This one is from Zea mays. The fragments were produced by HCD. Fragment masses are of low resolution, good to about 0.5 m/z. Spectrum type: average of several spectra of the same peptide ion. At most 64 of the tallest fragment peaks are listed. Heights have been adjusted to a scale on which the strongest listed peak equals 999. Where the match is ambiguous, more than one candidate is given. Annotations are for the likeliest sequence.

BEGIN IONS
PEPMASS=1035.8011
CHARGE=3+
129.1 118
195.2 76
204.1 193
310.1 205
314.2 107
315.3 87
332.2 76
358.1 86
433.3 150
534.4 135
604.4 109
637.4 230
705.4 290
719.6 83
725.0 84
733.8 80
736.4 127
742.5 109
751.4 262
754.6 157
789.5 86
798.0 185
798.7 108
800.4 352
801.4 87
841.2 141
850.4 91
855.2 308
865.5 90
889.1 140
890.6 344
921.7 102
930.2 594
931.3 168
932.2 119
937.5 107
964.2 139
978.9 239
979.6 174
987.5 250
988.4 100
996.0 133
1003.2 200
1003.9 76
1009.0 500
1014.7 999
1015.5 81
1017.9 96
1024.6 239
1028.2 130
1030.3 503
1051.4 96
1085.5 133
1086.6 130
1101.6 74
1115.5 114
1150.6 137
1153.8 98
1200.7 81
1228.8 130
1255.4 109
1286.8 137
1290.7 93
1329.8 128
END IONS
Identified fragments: 204.1 is y2 +GK, 332.2 is y3 +Q, 433.3 is y4 +T, 534.4 is y5 +T, 736.4 is y7 +SD, 850.4 is y8 +N, 937.5 is y9 +S, 1051.4 is y10 +N, 889.1 is y16++, 996.0 is y18++ +IT, 1290.7 is y24++, 358.1 is b3 +NRS, 987.5 is b10, 1115.5 is b11 +Q, 1329.8 is b13 +IT, 733.8 is b14++ +H, 798.0 is b15++ +Q, 855.2 is b16++ +N, 890.6 is b17++ +A, 964.2 is b18++ +M[+15.9949], 1028.2 is b19++ +Q, 1085.5 is b20++ +N, 1286.8 is b24++, 129.1 is y1-H2O, 725.0 is b14-H2O++, 1200.7 is a12, 314.2 is y3-H2O or b6++, 988.4 is b10 iso1
First choice: NRSPATTSGDQITHQNAM[+15.9949]QNSNSDTTQGK
ID confidence: very strong, 99%
Elemental formula: C120H197N43O52S
Theoretical neutral mass: 3104.3813 Da
Matched intensity: 35%
Cleavages seen: 18 of 28